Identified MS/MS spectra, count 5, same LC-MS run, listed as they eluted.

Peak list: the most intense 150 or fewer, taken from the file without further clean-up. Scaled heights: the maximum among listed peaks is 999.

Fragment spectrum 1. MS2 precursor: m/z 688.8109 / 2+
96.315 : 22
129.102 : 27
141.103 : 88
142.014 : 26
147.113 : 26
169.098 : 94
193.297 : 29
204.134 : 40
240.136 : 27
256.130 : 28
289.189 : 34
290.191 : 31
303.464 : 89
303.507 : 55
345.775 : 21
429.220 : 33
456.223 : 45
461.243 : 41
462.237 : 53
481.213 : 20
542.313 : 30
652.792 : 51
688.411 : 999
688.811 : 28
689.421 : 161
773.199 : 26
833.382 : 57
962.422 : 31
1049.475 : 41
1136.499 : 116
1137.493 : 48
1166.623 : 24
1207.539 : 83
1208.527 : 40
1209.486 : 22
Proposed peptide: APASSETFEHDGK with an M+1 precursor
Confidence: 0.99
Formula: C58H86N16O23
Calculated monoisotopic mass: 1374.6052 Da
Bond coverage: 8 of 12
Residues whose order the peaks leave open: T7-E9, H10-D11
Peak identities: y1 at 147.113; y2 at 204.134; y4 at 456.223; y7 at 833.382; y8 at 962.422; y10 at 1136.499; y11 at 1207.539; y12++ at 652.792; b2 at 169.098; b3 at 240.136; y1-H2O at 129.102; a2 at 141.103; int PAS at 256.130; y10 isotope at 1137.493

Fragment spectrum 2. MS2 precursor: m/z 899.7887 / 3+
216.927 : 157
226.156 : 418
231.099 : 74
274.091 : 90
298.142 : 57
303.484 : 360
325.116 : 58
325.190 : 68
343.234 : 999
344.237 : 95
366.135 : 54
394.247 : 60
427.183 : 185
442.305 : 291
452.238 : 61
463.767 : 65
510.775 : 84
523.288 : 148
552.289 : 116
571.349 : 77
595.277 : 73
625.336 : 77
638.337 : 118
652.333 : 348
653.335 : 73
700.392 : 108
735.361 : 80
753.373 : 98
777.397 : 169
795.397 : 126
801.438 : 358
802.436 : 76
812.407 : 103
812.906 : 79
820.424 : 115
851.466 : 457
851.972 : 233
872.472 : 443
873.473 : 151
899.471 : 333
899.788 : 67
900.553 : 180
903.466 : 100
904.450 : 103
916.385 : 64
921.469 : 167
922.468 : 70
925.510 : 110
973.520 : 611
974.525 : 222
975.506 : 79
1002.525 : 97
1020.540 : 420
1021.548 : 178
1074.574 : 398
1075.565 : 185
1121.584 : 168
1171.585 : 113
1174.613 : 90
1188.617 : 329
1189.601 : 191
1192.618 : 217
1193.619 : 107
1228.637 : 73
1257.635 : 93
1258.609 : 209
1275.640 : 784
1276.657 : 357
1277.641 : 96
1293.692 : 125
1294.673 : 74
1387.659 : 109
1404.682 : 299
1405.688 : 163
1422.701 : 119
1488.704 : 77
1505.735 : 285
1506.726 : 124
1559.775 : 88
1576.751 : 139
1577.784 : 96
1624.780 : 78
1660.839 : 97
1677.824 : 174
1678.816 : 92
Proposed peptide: PKPAEEPATVTATESNTTATEEVPVK
Confidence: 0.99
Formula: C115H189N29O45
Calculated monoisotopic mass: 2696.3392 Da
Precursor mass error: +1.9 ppm
Bond coverage: 20 of 25
Residues whose order the peaks leave open: P1-K2, P3-A4, P7-A8, P24-K26
Peak identities: y3 at 343.234; y4 at 442.305; y5 at 571.349; y6 at 700.392; y7 at 801.438; y8 at 872.472; y9 at 973.520; y10 at 1074.574; y11 at 1188.617; y12 at 1275.640; y12++ at 638.337; y13 at 1404.682; y14 at 1505.735; y14++ at 753.373; y15 at 1576.751; y16 at 1677.824; b2 at 226.156; b4 at 394.247; b5 at 523.288; b6 at 652.333; b8 at 820.424; b9 at 921.469; b10 at 1020.540; b10++ at 510.775; b11 at 1121.584; b12 at 1192.618; b13 at 1293.692; b14 at 1422.701; b16++ at 812.407; y11-NH3 at 1171.585; y12-H2O at 1257.635; y12-NH3 at 1258.609; y13-NH3 at 1387.659; y14-NH3 at 1488.704; y15-NH3 at 1559.775; b9-H2O at 903.466; b9-NH3 at 904.450; b9-H2O++ at 452.238; b10-H2O at 1002.525; b11-H2O++ at 552.289; b12-H2O at 1174.613; p+++ at 899.788; int TE at 231.099; int PAE at 298.142; int PAEE at 427.183; int PAEEPA at 595.277; y3 isotope at 344.237; b6 isotope at 653.335; y7 isotope at 802.436; b16++ isotope at 812.906; y8 isotope at 873.473; b9 isotope at 922.468; y9 isotope at 974.525; b10 isotope at 1021.548; b12 isotope at 1193.619; y13 isotope at 1405.688; y14 isotope at 1506.726; y16 isotope at 1678.816

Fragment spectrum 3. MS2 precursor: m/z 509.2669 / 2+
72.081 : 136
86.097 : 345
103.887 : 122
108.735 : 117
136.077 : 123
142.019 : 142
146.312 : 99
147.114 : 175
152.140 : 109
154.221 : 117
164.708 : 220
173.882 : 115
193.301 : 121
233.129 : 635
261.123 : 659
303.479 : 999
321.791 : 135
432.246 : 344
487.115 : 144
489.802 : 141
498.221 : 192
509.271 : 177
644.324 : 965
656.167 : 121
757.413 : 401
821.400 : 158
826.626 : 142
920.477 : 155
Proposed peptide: PYLPDGIDK
Confidence: 0.99
Formula: C47H72N10O15
Calculated monoisotopic mass: 1016.5179 Da
Precursor mass error: +1.4 ppm
Bond coverage: 5 of 8
Cleavage: one end was not made by the enzyme
Residues whose order the peaks leave open: P4-D5, G6-D8
Peak identities: y1 at 147.114; y4 at 432.246; y6 at 644.324; y7 at 757.413; y8 at 920.477; b2 at 261.123; a2 at 233.129; p++ at 509.271; int PDGID at 498.221; immonium L/I at 86.097; immonium Y at 136.077

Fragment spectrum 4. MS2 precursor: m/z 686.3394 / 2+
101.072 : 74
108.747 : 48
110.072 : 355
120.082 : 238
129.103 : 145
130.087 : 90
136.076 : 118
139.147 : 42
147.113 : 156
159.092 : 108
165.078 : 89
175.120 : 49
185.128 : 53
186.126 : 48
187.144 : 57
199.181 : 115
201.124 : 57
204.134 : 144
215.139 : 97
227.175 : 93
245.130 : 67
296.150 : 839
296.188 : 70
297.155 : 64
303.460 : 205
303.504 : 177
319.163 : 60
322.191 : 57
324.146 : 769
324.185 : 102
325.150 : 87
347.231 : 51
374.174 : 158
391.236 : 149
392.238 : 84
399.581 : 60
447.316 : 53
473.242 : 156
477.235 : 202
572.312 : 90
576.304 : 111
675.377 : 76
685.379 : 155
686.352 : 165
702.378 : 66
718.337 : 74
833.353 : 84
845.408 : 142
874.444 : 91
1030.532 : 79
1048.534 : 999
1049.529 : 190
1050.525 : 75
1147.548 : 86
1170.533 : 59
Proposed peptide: HWPFEVVSADGK
Confidence: 0.99
Formula: C64H90N16O18
Calculated monoisotopic mass: 1370.6619 Da
Precursor mass error: +1.7 ppm
Bond coverage: 7 of 11
Residues whose order the peaks leave open: H1-W2, P3-E5, S8-A9
Peak identities: y1 at 147.113; y2 at 204.134; y3 at 319.163; y5 at 477.235; y6 at 576.304; y7 at 675.377; y10 at 1048.534; b2 at 324.146; y1-H2O at 129.103; y1-NH3 at 130.087; y2-H2O at 186.126; y10-H2O at 1030.532; a2 at 296.150; int PF at 245.130; int PFE at 374.174; int PFEV at 473.242; int PFEVV at 572.312; immonium H at 110.072; immonium F at 120.082; immonium W at 159.092; a2 isotope at 297.155; b2 isotope at 325.150; y10 isotope at 1049.529; y10 2nd isotope at 1050.525

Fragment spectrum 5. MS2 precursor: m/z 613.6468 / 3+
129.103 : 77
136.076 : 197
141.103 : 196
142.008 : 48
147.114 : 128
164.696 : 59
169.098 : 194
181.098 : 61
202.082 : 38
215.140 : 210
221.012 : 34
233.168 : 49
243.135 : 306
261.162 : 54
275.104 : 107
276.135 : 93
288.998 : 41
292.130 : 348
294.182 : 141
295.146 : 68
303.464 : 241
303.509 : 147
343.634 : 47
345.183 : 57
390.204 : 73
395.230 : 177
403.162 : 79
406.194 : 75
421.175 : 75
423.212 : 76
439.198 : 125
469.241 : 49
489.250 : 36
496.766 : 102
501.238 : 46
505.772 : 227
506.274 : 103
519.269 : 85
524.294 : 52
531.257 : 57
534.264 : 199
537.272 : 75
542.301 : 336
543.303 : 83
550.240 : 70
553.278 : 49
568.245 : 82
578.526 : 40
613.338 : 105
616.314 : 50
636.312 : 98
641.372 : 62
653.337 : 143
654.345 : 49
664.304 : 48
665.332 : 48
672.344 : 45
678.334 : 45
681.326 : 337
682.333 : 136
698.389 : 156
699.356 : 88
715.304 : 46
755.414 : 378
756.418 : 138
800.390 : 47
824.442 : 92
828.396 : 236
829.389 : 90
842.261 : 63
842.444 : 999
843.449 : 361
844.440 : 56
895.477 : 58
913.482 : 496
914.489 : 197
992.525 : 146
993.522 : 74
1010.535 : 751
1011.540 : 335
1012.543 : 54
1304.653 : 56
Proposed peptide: LEYQFFPASGGVFTFK with an M+1 precursor
Confidence: 0.99
Formula: C91H124N18O23
Calculated monoisotopic mass: 1836.9087 Da
Bond coverage: 14 of 15
Residues whose order the peaks leave open: L1-E2
Peak identities: y1 at 147.114; y2 at 294.182; y3 at 395.230; y4 at 542.301; y5 at 641.372; y6 at 698.389; y7 at 755.414; y8 at 842.444; y9 at 913.482; y10 at 1010.535; y10++ at 505.772; b2 at 243.135; b3 at 406.194; b4 at 534.264; b5 at 681.326; b6 at 828.396; y1-H2O at 129.103; y4-H2O at 524.294; y8-H2O at 824.442; y9-H2O at 895.477; y10-H2O at 992.525; y10-H2O++ at 496.766; b5-NH3 at 664.304; a2 at 215.140; a5 at 653.337; int PA-CO at 141.103; int PA at 169.098; int SGG at 202.082; int QF at 276.135; int YQ at 292.130; int FF at 295.146; int EYQ-H2O at 403.162; int EYQ at 421.175; int YQF at 439.198; int PASGGV at 469.241; int EYQF at 568.245; immonium Y at 136.076; y10++ isotope at 506.274; y4 isotope at 543.303; a5 isotope at 654.345; b5 isotope at 682.333; y7 isotope at 756.418; y8 isotope at 843.449; y9 isotope at 914.489; y10-H2O isotope at 993.522; y10 isotope at 1011.540; y10 2nd isotope at 1012.543

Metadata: This one is from Drosophila melanogaster. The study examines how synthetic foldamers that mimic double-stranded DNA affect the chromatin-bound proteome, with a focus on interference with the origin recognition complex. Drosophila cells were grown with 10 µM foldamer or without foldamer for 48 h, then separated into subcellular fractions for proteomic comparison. Cells were separated with a subcellular protein fractionation kit with an adapted MNase step, then digested by iST with SP3. Peptides were run on nanoLC C18 with a 50-min gradient and DDA on a Q Exactive HF or Orbitrap Exploris 480. Sample details: material: cultured cells; medium: Schneider's Drosophila medium; time: 48 h. Protease for the digest: trypsin. Spectra were recorded on Q Exactive HF using HCD fragmentation.